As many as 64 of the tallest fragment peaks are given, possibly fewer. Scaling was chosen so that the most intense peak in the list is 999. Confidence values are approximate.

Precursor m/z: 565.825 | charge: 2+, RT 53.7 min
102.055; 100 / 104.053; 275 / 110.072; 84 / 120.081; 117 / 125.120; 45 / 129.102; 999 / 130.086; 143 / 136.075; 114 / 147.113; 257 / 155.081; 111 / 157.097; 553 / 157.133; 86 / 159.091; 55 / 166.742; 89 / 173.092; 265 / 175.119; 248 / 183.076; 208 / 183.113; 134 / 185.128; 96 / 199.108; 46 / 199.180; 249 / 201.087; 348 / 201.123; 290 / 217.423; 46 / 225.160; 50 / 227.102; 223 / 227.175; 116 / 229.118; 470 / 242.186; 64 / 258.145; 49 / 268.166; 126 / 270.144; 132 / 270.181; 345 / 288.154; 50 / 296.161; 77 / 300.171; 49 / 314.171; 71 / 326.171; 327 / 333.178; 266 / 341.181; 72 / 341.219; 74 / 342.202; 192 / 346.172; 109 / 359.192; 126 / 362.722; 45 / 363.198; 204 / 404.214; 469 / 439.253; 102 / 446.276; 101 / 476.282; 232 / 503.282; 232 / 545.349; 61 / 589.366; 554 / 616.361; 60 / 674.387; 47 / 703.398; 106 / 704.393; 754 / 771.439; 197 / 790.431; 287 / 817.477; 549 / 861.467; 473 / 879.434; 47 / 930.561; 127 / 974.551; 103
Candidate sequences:
- [+43.0058]-LIASSLVAGEK	99%
Monoisotopic mass: 1129.6343 Da
Share of listed intensity explained: 39%
Protein match: GTPase-activating protein and VPS9 domain-containing protein 1 (GAPVD1, Q14C86)
Precursor neutral mass: 1129.635 Da
Annotation: y(1)+ 147.11, y(3)+ 333.18, y(4)+ 404.21, y(5)+ 503.28, y(6)+ 616.36, y(7)+ 703.40, y(8)+ 790.43, y(9)+ 861.47, y(10)+ 974.55, b(1)+ 157.10, b(2)+ 270.18, b(3)+ 341.22, y(1)-NH3+ 130.09, y(2)-H2O+ 258.15, y(6)-NH3++ 300.17, a(1)+ 129.10, a(2)+ 242.19, internal-SSL-H2O 270.14, internal-SSL 288.15, internal-IASS 359.19, imm. E 102.06

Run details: The sample was obtained from Homo sapiens. Sample conditions: clinical group: histologically normal; time: adult; material: CD4+ T cells; extract: basic reversed-phase peptide fractionation; method: basic reversed-phase fractionation, LTQ Orbitrap Velos; fraction: 19. Enzyme used for proteolysis: trypsin. The method of fragmentation was HCD.